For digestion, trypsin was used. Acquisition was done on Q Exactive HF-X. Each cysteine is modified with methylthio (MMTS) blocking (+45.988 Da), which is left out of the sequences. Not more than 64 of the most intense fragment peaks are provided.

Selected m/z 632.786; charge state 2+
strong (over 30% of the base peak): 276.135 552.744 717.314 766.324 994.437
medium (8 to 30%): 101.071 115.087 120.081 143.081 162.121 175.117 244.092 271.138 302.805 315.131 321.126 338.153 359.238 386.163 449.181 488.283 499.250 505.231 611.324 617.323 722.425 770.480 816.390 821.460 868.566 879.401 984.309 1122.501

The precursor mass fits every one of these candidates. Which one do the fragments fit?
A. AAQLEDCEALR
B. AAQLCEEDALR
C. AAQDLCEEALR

(C)
b and y ions matched to peaks: 7 for A, 6 for B and 12 for C.

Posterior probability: 0.99
Labelled peaks: 175.117: y1 | 359.238: y3 | 488.283: y4 | 617.323: y5 | 766.324: y6 | 879.401: y7 | 994.437: y8 | 1122.501: y9 | 143.081: b2 | 271.138: b3 | 386.163: b4 | 499.250: b5 | 552.744: y9-H2O++ | 115.087: a2 | 244.092: internal QD | 315.131: internal AQD | 101.071: Imm-Q